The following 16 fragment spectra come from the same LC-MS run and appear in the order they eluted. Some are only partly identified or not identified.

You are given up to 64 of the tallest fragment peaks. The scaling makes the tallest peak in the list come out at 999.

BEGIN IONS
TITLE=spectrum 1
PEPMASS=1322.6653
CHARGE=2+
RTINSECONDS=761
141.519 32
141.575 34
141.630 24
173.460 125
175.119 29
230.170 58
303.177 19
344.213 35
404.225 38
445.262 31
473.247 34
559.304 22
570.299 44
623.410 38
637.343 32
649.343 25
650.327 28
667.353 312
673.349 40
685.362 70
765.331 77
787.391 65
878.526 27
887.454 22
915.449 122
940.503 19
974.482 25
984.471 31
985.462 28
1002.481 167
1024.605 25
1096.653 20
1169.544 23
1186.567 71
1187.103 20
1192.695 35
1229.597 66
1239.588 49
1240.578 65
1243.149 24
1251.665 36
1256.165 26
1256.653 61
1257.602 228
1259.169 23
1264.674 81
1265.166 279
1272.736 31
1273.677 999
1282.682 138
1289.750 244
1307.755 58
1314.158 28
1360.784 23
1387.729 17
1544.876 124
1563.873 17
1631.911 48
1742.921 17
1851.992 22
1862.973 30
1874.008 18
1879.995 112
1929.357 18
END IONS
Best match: [TMT6plex]-NTNNNQSPSAPPAK[TMT6plex]PPS[Phospho]TQR
Match confidence: very strong
Backbone bonds with an ion: 13 of 19; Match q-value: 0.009; Organism: Homo sapiens
Peaks accounted for: 175.12 y1, 230.17 whole tag, 303.18 y2, 344.21 b1, 404.23 y3, 445.26 b2, 473.25 y4-H3PO4, 559.30 b3, 570.30 y5-H3PO4, 623.41 internal-PPAK[TMT6plex], 667.35 y6-H3PO4, 673.35 b4, 685.36 y10-H2O²⁺, 765.33 y6, 787.39 b5, 887.45 a6, 915.45 b6, 940.50 b14²⁺, 974.48 a7, 984.47 b7-H2O, 985.46 b7-NH3, 1002.48 b7, 1024.61 y7-H3PO4, 1169.54 b9-NH3, 1186.57 b9, 1192.70 y9-H3PO4, 1239.59 b10-H2O, 1240.58 b10-NH3, 1257.60 b10, 1273.68 parent-H3PO4²⁺, 1289.75 y10-H3PO4, 1314.16 parent-NH3²⁺, 1360.78 y11-H3PO4, 1387.73 y10, 1544.88 y13-H3PO4, 1631.91 y14-H3PO4, 1862.97 b14-NH3, 1874.01 y16-H3PO4, 1880.00 b14

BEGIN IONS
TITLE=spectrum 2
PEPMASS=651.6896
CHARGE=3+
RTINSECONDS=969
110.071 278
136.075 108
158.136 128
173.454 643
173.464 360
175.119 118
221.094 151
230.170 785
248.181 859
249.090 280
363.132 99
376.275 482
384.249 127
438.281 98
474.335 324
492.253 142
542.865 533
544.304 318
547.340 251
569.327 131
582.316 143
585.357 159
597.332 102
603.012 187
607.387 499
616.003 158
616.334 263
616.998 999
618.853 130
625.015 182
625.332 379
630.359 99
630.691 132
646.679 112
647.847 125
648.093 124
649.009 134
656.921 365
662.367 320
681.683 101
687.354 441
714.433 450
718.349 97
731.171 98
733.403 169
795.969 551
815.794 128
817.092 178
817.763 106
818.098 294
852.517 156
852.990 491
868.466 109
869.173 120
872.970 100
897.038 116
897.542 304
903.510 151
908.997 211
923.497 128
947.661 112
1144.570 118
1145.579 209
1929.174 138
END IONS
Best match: M[Oxidation]TNYDVEHTIK[TMT6plex]K[TMT6plex]
Match confidence: very strong
Backbone bonds with an ion: 9 of 11; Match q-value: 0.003; Organism: Homo sapiens
Peaks accounted for: 110.07 imm H, 136.08 imm Y, 221.09 a2, 230.17 whole tag, 249.09 b2, 363.13 b3, 376.28 y1, 474.34 y4²⁺, 542.87 y5²⁺, 607.39 y6²⁺, 630.36 parent-CH4SO³⁺, 630.69 parent-CH4SO³⁺ 13C, 656.92 y7²⁺, 714.43 y8²⁺, 795.97 y9²⁺, 852.99 y10²⁺, 903.51 y11²⁺, 947.66 y4

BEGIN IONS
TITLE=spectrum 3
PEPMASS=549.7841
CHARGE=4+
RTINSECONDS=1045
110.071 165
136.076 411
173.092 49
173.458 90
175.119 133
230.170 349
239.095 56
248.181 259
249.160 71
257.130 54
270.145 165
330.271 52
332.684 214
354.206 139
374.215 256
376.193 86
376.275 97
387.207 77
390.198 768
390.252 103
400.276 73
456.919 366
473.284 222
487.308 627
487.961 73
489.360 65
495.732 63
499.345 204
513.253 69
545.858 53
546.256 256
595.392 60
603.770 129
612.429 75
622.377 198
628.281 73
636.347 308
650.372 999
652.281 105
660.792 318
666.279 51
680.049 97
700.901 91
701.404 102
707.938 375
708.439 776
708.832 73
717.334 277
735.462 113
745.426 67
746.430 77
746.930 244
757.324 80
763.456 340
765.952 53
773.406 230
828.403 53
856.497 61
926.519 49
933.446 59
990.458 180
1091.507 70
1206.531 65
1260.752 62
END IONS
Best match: K[TMT6plex]EYILNDTGC[Carbamidomethyl]HYVGAAR
Match confidence: very strong
Backbone bonds with an ion: 13 of 16; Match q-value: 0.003; Organism: Homo sapiens
Peaks accounted for: 110.07 imm H, 136.08 imm Y, 175.12 y1, 230.17 whole tag, 330.27 a1, 374.22 y4, 387.21 y7²⁺, 473.28 y5, 487.31 b2, 495.73 y9²⁺, 546.26 y10²⁺, 603.77 y11²⁺, 622.38 a3, 636.35 y6, 650.37 b3, 652.28 y12-NH3²⁺, 660.79 y12²⁺, 717.33 y13²⁺, 735.46 a4, 746.43 b4-NH3, 763.46 b4, 773.41 y7, 933.45 y8, 990.46 y9, 1091.51 y10, 1206.53 y11

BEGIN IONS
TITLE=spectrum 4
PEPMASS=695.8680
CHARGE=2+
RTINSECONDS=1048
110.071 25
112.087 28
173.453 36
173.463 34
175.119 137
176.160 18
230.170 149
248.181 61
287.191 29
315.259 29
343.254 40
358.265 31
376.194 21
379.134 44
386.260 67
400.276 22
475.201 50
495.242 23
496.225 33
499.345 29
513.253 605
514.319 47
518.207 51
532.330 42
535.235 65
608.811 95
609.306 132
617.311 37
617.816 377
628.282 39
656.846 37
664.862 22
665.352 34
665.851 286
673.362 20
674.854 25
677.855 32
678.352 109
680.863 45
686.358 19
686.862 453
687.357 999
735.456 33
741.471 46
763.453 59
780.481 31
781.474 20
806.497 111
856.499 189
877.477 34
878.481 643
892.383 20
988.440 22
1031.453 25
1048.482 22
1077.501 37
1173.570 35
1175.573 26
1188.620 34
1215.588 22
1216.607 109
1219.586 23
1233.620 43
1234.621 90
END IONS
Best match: [TMT6plex]-LGVIEDHSNR plus a sodium ion in place of a proton (+21.982 Da), site not determined
Match confidence: strong
Peaks accounted for: 110.07 imm H, 112.09 imm R-NH3, 175.12 y1, 230.17 whole tag, 315.26 a1, 343.25 b1, 376.19 y3, 400.28 b2, 495.24 y4-H2O, 499.35 b3, 513.25 y4, 608.81 b9²⁺, 628.28 y5, 686.86 parent-H2O²⁺, 687.36 parent-NH3²⁺, 735.46 a5, 763.45 b5, 878.48 b6, 892.38 y7, 1031.45 y9-NH3, 1048.48 y9, 1188.62 a9, 1216.61 b9

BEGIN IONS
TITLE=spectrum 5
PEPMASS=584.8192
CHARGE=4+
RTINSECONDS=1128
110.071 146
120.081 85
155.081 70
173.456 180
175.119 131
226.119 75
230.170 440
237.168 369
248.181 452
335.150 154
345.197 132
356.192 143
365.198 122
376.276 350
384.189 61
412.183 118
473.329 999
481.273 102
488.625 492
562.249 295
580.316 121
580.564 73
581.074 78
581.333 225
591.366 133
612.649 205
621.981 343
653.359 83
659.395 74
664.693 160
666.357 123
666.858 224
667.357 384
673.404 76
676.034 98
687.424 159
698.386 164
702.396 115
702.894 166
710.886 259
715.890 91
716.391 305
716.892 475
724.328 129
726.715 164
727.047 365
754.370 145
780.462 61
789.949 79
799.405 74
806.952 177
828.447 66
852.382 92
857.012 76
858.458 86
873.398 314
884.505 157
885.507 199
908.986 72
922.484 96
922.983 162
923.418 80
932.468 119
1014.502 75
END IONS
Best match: unknown

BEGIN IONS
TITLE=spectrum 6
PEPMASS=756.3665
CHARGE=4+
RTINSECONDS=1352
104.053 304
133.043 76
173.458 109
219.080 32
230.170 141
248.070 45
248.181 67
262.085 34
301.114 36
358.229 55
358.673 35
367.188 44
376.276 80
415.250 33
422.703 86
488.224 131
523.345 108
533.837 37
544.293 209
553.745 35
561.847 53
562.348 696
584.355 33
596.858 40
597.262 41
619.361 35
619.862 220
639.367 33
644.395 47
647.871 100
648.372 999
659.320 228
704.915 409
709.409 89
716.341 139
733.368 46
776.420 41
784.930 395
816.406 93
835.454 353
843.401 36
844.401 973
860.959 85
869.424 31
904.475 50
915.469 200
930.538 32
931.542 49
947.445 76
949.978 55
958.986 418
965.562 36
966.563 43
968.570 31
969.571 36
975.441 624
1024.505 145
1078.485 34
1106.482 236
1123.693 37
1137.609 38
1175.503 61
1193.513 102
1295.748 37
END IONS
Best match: [TMT6plex]-QGEN[Deamidated]GQMMSC[Carbamidomethyl]TC[Carbamidomethyl]LGNGK[TMT6plex]GEFK[TMT6plex] selected as M+1
Match confidence: strong
Backbone bonds with an ion: 14 of 20; Organism: Homo sapiens
Peaks accounted for: 104.05 imm M, 133.04 imm C(cam), 219.08 internal-MS, 230.17 whole tag, 248.07 internal-SC[Carbamidomethyl], 262.09 internal-C[Carbamidomethyl]T, 301.11 internal-N[Deamidated]GQ, 358.23 b1, 376.28 y1, 415.25 b2, 523.35 y2, 533.84 y5²⁺, 544.29 b3, 562.35 y6²⁺, 639.37 y8-NH3²⁺, 659.32 b4, 709.41 y4, 716.34 b5, 816.41 a6, 844.40 b6, 947.45 a7, 949.98 y13-NH3²⁺, 975.44 b7, 1078.49 a8, 1106.48 b8, 1123.69 y6, 1175.50 b9-H2O, 1193.51 b9

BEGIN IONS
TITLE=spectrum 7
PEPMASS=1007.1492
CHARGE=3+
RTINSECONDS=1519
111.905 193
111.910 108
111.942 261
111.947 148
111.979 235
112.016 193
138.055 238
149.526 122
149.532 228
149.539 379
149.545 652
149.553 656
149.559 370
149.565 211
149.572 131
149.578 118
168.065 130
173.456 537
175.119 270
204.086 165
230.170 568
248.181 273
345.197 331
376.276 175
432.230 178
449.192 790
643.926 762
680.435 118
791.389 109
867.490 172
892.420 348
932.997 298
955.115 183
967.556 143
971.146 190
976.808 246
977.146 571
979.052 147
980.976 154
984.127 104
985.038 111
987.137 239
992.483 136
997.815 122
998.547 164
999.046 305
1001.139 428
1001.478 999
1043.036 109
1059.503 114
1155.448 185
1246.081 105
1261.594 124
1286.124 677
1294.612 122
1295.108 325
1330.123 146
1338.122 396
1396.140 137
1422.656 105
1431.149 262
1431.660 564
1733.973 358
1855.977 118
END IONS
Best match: [TMT6plex]-DSPC[Carbamidomethyl]QLEALK[TMT6plex]LESC[Carbamidomethyl]GVTSDNC[Carbamidomethyl]R with a sodium ion in place of a proton (+21.982 Da) (unlocalised)
Match confidence: weak
Peaks accounted for: 175.12 y1, 230.17 whole tag, 345.20 b1, 432.23 b2, 449.19 y3, 892.42 y21³⁺, 933.00 b12²⁺, 980.98 y15²⁺, 1001.14 parent-H2O³⁺, 1001.48 parent-NH3³⁺, 1059.50 b7, 1155.45 y10, 1246.08 y19²⁺, 1286.12 b19²⁺, 1294.61 y20²⁺, 1295.11 y20²⁺ 13C, 1338.12 y21²⁺

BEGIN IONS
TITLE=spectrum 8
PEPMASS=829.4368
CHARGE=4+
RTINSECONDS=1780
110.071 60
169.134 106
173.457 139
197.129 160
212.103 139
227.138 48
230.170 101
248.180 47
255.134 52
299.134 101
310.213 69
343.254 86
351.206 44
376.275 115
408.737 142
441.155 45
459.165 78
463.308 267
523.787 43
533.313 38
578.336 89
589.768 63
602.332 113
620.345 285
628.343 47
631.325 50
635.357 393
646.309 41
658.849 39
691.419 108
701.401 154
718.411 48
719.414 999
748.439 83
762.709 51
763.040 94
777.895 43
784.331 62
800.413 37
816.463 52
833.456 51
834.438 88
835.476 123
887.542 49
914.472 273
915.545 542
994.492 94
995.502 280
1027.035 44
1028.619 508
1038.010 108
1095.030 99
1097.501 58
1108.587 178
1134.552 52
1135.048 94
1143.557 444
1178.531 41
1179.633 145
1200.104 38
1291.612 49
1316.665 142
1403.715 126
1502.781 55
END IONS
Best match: [TMT6plex]-TTTSVPVLPNSC[Carbamidomethyl]PLDVSHAIC[Carbamidomethyl]SIGDSK[TMT6plex] selected as M+1
Match confidence: very strong
Backbone bonds with an ion: 22 of 26; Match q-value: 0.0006; Organism: Homo sapiens
Peaks accounted for: 110.07 imm H, 169.13 internal-VP-CO, 197.13 internal-VP, 212.10 internal-PN, 230.17 whole tag, 299.13 internal-PNS, 310.21 internal-PVL, 376.28 y1, 459.17 internal-PNSC[Carbamidomethyl], 463.31 y2, 533.31 b3, 578.34 y3, 602.33 b4-H2O, 620.35 b4, 635.36 y4, 658.85 y10²⁺, 691.42 a5, 701.40 b5-H2O, 719.41 b5, 748.44 y5, 762.71 y19³⁺, 763.04 y19³⁺ 13C, 816.46 b6, 835.48 y6, 914.47 y15²⁺, 994.49 y16²⁺, 995.50 y7, 1028.62 b8, 1038.01 y17²⁺, 1095.03 y18²⁺, 1108.59 y8, 1134.55 y19-H2O²⁺, 1135.05 y19-NH3²⁺, 1143.56 y19²⁺, 1179.63 y9, 1200.10 y20²⁺, 1403.72 y11, 1502.78 y12

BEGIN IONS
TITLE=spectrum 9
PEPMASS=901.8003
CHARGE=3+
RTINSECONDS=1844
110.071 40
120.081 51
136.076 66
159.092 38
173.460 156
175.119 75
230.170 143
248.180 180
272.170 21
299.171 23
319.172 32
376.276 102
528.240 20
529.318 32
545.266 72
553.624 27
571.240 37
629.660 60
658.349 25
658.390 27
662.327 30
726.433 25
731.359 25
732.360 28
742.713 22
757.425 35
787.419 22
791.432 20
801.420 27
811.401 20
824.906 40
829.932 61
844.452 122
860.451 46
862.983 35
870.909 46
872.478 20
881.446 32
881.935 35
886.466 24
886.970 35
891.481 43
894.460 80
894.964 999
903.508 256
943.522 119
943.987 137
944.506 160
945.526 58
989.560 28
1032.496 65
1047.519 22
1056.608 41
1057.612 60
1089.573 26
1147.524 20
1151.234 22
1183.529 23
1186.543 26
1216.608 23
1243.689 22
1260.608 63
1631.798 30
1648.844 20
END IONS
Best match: M[Oxidation]GLK[TMT6plex]DTPTQEDWLVSVLPEGSR
Match confidence: very strong
Backbone bonds with an ion: 11 of 21; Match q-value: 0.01; Organism: Homo sapiens
Peaks accounted for: 159.09 imm W, 175.12 y1, 230.17 whole tag, 319.17 y3, 528.24 y5-NH3, 545.27 y5, 658.35 y6, 726.43 b5-CH4SO, 731.36 b11²⁺, 757.43 y7, 844.45 y8, 891.48 b6, 943.52 y9, 1056.61 y10, 1089.57 b8

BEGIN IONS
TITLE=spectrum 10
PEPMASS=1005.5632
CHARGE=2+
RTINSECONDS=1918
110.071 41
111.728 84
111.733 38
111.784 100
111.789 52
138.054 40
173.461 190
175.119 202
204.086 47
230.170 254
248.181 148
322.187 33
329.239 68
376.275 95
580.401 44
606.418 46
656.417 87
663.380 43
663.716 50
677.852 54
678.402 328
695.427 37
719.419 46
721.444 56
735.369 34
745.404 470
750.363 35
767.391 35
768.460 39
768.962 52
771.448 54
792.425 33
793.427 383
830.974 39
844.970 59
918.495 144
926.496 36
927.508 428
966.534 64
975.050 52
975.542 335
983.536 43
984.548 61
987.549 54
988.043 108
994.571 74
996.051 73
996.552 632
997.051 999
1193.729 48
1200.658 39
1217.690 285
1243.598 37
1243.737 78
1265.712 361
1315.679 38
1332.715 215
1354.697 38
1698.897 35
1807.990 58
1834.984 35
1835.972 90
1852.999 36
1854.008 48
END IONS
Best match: [TMT6plex]-VVLDDK[TMT6plex]DYFLFR and a sodium ion in place of a proton (+21.982 Da), position not fixed by the fragments
Match confidence: strong
Organism: Homo sapiens
Peaks accounted for: 175.12 y1, 230.17 whole tag, 322.19 y2, 329.24 b1, 678.40 b4, 735.37 y9²⁺, 745.40 y5, 793.43 b5, 844.97 b10²⁺, 918.50 b11²⁺, 996.55 parent-H2O²⁺, 997.05 parent-NH3²⁺, 1200.66 y7-NH3, 1217.69 y7, 1265.71 b7, 1315.68 y8-NH3, 1332.72 y8

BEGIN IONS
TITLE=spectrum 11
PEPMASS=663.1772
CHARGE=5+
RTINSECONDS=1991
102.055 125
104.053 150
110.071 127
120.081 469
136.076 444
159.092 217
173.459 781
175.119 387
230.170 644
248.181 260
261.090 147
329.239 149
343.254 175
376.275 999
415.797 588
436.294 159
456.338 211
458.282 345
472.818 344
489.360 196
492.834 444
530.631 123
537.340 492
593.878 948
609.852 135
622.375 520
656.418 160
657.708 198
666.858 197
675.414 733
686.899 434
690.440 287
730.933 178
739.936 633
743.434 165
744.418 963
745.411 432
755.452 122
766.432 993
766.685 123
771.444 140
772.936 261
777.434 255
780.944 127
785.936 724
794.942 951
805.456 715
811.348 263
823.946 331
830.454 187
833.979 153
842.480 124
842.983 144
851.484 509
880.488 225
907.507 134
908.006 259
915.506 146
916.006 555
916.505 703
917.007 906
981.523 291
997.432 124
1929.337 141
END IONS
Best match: [TMT6plex]-NK[TMT6plex]GIIW[Oxidation]GEDTLMEYLENPK[TMT6plex]K[TMT6plex] selected as M+1
Match confidence: very strong
Backbone bonds with an ion: 13 of 19; Organism: Homo sapiens
Peaks accounted for: 102.06 imm E, 104.05 imm M, 136.08 imm Y, 159.09 imm W, 230.17 whole tag, 261.09 internal-ME, 376.28 y1, 415.80 y3²⁺, 436.29 b4²⁺, 472.82 y4²⁺, 492.83 b5²⁺, 537.34 y5²⁺, 593.88 b6²⁺, 675.41 y7²⁺, 686.90 b8²⁺, 730.93 y8-H2O²⁺, 739.94 y8²⁺, 744.42 b9²⁺, 785.94 b10-H2O²⁺, 794.94 b10²⁺, 805.46 y9²⁺, 842.48 b11-H2O²⁺, 842.98 b11-H2O²⁺ 13C, 851.48 b11²⁺, 908.01 b12-H2O²⁺, 917.01 b12²⁺, 981.52 b13²⁺

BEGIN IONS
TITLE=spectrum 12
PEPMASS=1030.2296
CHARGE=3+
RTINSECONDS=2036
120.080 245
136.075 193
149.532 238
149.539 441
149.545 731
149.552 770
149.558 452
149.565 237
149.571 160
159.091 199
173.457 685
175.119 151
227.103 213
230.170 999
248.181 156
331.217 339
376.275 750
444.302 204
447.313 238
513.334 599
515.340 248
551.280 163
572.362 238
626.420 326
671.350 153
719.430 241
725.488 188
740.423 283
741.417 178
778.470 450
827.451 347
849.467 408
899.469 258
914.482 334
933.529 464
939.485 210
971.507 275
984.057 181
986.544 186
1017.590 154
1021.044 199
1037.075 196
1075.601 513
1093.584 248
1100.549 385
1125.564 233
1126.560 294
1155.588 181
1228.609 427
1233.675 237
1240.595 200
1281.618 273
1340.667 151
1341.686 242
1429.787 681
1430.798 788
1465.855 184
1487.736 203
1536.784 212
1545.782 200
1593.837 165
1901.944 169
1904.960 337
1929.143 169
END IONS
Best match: [TMT6plex]-FVTYSSGEQLFGLPVTDYEVLHK[TMT6plex] selected as M+1
Match confidence: strong
Backbone bonds with an ion: 15 of 22; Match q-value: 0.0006; Organism: Homo sapiens
Peaks accounted for: 120.08 imm F, 136.08 imm Y, 230.17 whole tag, 376.28 y1, 513.33 y2, 626.42 y3, 725.49 y4, 740.42 b4, 827.45 b5, 914.48 b6, 971.51 b7, 1017.59 y6, 1100.55 b8, 1228.61 b9, 1233.68 y8, 1341.69 b10, 1429.79 y10, 1430.80 y10 13C, 1545.78 b12

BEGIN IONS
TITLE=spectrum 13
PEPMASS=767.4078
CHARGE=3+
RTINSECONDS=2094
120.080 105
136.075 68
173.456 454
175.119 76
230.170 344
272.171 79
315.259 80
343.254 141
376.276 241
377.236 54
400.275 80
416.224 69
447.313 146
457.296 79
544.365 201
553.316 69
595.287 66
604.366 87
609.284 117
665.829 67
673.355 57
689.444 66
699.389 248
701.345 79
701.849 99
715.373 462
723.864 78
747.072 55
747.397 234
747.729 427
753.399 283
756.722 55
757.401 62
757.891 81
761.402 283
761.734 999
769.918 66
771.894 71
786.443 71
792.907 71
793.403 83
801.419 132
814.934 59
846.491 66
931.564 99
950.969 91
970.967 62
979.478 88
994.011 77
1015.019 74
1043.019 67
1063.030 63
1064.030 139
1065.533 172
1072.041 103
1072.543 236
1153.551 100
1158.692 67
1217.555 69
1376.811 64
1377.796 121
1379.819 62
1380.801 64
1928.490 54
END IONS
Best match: unidentified

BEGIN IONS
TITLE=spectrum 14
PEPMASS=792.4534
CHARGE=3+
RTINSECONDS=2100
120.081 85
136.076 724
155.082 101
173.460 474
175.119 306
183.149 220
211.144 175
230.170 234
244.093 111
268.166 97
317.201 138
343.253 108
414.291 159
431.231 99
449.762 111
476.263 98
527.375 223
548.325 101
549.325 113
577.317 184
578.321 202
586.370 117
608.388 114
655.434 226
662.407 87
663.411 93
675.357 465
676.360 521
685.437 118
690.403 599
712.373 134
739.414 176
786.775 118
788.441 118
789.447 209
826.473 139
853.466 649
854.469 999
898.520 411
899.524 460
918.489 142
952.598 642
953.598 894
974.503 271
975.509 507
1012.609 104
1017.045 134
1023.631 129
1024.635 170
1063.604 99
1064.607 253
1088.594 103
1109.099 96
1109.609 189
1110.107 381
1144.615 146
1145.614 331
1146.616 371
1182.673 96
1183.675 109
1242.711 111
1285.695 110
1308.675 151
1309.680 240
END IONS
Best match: no confident match

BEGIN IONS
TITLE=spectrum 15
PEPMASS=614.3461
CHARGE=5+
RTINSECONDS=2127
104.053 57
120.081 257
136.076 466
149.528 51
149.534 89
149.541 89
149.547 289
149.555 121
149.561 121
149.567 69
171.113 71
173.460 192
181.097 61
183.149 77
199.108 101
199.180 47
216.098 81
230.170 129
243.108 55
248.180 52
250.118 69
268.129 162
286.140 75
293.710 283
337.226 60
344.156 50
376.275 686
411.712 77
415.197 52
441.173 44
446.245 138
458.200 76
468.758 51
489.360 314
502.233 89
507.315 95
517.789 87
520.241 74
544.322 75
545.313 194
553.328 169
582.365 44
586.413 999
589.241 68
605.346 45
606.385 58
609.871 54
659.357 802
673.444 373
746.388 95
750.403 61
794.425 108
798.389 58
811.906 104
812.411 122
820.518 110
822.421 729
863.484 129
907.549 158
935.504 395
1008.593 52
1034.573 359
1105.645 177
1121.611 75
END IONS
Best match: [TMT6plex]-ESVNYLVSQQNMLLIPTSFSPLK[TMT6plex] selected as M+1
Match confidence: very strong
Backbone bonds with an ion: 16 of 22; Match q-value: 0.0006; Organism: Homo sapiens
Peaks accounted for: 104.05 imm M, 120.08 imm F, 136.08 imm Y, 171.11 internal-PT-CO, 181.10 internal-PT-H2O, 199.11 internal-PT, 216.10 internal-SQ, 230.17 whole tag, 243.11 internal-QN, 268.13 internal-PTS-H2O, 286.14 internal-PTS, 293.71 y3²⁺, 337.23 y4²⁺, 344.16 internal-SQQ, 376.28 y1, 446.25 b2, 458.20 internal-SQQN, 489.36 y2, 520.24 internal-PTSFS, 544.32 y8-H2O²⁺, 545.31 b3, 553.33 y8²⁺, 586.41 y3, 609.87 y9²⁺, 659.36 b4, 673.44 y4, 794.43 a5, 820.52 y5, 822.42 b5, 907.55 y6, 935.50 b6, 1008.59 y7, 1034.57 b7, 1105.65 y8, 1121.61 b8

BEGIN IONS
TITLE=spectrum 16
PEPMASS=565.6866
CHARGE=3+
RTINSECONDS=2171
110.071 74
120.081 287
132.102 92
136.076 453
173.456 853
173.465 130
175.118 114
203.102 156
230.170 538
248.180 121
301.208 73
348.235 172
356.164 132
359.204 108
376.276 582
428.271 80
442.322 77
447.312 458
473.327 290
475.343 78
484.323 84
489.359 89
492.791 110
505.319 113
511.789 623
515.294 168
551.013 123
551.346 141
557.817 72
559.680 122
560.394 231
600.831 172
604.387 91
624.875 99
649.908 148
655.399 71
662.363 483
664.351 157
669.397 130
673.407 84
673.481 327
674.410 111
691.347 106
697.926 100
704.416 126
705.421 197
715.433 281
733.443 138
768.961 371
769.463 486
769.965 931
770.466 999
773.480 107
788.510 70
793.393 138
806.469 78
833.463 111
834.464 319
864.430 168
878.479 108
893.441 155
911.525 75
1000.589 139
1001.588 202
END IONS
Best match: [TMT6plex]-ALATSVLDILAK[TMT6plex] and a sodium ion in place of a proton (+21.982 Da), position not fixed by the fragments
Match confidence: weak
Peaks accounted for: 230.17 whole tag, 301.21 b1, 376.28 y1, 447.31 y2, 559.68 parent-H2O³⁺, 560.39 y3, 655.40 b5-H2O, 673.41 b5, 673.48 y4, 697.93 y11²⁺

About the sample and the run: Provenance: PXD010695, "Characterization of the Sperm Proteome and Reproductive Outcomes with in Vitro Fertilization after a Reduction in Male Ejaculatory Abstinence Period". Organism(s): Homo sapiens. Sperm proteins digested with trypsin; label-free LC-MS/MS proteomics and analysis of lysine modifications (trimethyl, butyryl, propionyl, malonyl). Experimental condition: material: sperm from semen; clinical group: normal. Digestion protease: trypsin. Acquisition details: instrument Orbitrap Fusion, fragmentation HCD.